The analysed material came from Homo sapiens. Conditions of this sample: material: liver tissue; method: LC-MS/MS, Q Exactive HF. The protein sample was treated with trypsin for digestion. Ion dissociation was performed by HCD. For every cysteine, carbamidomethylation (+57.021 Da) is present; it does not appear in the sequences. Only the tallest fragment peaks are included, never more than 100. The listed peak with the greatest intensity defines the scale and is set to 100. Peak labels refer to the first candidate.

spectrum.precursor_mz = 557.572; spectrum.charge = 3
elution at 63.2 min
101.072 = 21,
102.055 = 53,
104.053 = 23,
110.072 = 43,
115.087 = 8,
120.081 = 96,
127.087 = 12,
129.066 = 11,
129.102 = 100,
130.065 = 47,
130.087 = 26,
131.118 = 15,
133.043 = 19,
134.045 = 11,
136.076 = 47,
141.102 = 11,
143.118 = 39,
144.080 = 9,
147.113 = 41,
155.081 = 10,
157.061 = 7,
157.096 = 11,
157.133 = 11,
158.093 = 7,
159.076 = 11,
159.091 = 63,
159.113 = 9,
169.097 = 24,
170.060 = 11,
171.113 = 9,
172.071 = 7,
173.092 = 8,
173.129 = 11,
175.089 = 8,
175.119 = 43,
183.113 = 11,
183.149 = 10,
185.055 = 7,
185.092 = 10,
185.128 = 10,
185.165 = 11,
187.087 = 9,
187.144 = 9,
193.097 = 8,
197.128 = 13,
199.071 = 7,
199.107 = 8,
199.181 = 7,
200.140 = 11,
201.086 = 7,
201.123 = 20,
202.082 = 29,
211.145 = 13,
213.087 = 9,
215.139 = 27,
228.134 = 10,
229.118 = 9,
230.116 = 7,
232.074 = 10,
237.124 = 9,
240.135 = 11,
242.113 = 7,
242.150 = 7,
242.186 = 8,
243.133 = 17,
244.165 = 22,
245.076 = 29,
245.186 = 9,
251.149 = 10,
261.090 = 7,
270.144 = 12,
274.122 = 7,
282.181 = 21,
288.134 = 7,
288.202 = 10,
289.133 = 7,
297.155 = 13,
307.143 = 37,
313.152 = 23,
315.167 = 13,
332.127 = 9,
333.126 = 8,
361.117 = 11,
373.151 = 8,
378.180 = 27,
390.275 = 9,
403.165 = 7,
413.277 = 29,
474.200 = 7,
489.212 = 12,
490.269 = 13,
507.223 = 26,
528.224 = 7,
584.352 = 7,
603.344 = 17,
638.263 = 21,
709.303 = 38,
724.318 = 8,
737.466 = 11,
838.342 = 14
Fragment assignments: 147.113 y1, 307.143 y2, 378.180 y3, 507.223 y4, 638.263 y5, 709.303 y6, 838.342 y7, 202.082 b2, 315.167 b3, 129.102 y1-18, 130.087 y1-17, 289.133 y2-18, 489.212 y4-18, 185.055 b2-17, 297.155 b3-18, 528.224 b5-18, 332.127 internal-EAM, 361.117 internal-EAC, 403.165 internal-AMEA, 102.055 E immonium, 104.053 M immonium, 133.043 C(cam) immonium, 159.091 W immonium
Call: SNLCATWEAMEACK
Reliability: 99%
PTMs: only the fixed ones | Theoretical neutral mass: 1669.6898 Da | Matched intensity: 35% | Backbone bonds with an ion: 9 of 13 | Protein match: Aldo-keto reductase family 1 member D1 (AKR1D1, P51857) | Residues: 145-158 | Taxon: Homo sapiens | Neutral mass: 1669.694 Da